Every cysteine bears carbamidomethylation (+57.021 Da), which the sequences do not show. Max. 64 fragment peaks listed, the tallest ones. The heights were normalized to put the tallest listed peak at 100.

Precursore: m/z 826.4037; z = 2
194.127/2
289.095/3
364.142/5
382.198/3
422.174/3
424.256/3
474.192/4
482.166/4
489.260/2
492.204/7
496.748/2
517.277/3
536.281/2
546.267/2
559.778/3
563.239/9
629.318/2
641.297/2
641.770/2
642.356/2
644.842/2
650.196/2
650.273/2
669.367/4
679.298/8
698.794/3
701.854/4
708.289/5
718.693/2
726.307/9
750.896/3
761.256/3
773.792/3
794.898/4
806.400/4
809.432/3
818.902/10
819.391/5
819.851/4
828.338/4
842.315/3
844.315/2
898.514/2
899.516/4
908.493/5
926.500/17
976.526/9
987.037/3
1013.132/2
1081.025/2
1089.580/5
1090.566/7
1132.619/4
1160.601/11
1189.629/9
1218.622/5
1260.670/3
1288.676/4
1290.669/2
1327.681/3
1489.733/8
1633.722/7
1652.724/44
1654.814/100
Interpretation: VRPASSAASVYAGAGGSGS [high, 90%]
Bonds covered: 7 of 18 | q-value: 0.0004 | Source protein: Keratin, type I cytoskeletal 18 (Krt18, P05784) | Residues: 27-45 | Precursor neutral mass: 1650.793 Da | Peptide ends: one end was not made by the enzyme | Stretches of unproven order: V1-A7, A8-V10, G13-A14, G18-S19
Identified fragments: 364.142 (y5+), 474.192 (y7-H2O+), 492.204 (y7+), 536.281 (b11-H2O++), 563.239 (y8+), 644.842 (b14++), 669.367 (b7+), 701.854 (b16++), 708.289 (y9-H2O+), 726.307 (y9+), 809.432 (b9-H2O+), 898.514 (a10+), 908.493 (b10-H2O+), 926.500 (b10+), 1089.580 (b11+), 1160.601 (b12+), 1260.670 (a14+), 1288.676 (b14+), 1327.681 (b15-H2O+), 1489.733 (b17+)

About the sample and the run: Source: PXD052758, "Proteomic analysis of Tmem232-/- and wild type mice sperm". The specimen is from Mus musculus. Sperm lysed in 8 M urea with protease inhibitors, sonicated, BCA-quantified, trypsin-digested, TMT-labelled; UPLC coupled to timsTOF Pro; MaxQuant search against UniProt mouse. Experimental condition: material: sperm from caudal epididymis; time: 8 weeks old; multiplexed genotypes: Tmem232 knockout and wild type. The digestion used trypsin. Mass spectrometer: timsTOF Pro. Processing: isotope clusters collapsed and converted to charge 1; other peaks left as measured.